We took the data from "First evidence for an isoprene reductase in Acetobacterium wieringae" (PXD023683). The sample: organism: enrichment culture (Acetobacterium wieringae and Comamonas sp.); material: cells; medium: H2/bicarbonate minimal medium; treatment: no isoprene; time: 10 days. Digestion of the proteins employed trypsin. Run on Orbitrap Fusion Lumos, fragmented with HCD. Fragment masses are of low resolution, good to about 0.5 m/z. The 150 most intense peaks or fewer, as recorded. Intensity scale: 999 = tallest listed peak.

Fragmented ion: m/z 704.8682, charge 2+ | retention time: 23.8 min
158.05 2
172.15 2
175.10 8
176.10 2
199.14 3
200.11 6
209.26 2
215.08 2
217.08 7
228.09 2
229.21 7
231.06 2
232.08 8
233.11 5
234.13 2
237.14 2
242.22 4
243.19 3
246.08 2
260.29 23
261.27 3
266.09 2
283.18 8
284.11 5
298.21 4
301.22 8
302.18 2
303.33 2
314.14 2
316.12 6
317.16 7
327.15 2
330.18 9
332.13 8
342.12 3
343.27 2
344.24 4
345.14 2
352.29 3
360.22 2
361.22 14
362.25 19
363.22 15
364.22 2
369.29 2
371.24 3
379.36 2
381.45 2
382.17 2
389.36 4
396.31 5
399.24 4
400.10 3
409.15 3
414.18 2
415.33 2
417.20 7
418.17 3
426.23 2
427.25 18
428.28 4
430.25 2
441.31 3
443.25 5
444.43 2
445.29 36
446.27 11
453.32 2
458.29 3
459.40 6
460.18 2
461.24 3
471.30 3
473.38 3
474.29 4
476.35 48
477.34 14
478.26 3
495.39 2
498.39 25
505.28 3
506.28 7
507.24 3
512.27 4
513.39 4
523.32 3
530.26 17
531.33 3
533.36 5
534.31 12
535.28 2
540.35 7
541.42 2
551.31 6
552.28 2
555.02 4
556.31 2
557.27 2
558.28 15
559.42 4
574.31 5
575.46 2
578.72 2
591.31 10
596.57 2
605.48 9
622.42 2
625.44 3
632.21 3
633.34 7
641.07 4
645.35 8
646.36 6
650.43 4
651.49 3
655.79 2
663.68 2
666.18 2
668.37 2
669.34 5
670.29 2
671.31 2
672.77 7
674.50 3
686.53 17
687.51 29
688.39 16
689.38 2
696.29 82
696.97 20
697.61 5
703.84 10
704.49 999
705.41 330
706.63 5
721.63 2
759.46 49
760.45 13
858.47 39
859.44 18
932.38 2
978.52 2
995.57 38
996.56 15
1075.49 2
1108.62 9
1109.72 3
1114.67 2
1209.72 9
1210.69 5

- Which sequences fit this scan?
  QATLHVANQEAAR
Confidence in the match: confident, 99%
Lower-ranked matches: nothing close

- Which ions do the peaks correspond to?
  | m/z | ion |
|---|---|
| 696.29 | p-H2O 2+ |
| 759.46 | y(7) |
| 858.47 | y(8) |
| 995.57 | y(9) |
| 498.39 | y(9) 2+ |
| 859.44 | y(8) M+1 |
| 996.56 | y(9) M+1 |
| 361.22 | b(7) 2+ |
| 760.45 | y(7) M+1 |
| 534.31 | b(5)-NH3 |
| 605.48 | y(11) 2+ |
| 1209.72 | y(11) |
| 1108.62 | y(10) |
| 301.22 | b(3) |
| 175.10 | y(1) |
| 283.18 | b(3)-H2O |
| 229.21 | y(2)-NH3 |
| 633.34 | b(6)-NH3 |
| 317.16 | y(3) |
| 200.11 | b(2) |
| 551.31 | b(5) |
| 574.31 | y(5) |
| 533.36 | b(5)-H2O |
| 1210.69 | y(11) M+1 |
| 396.31 | b(4)-H2O |
| 650.43 | b(6) |
| 1109.72 | y(10) M+1 |
| 523.32 | a(5) |
| 246.08 | y(2) |
| 172.15 | a(2) |
| 575.46 | y(5) M+1 |
| 535.28 | b(5)-NH3 M+1 |
| 552.28 | b(5) M+1 |
| 556.31 | y(5)-H2O |

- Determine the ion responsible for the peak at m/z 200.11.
  Ion b(2) is the peak at m/z 200.11: the first 2 residues (QA), charge 1+.

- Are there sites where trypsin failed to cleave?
  None were missed.

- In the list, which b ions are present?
  b2, b3, b5, b6 and b7.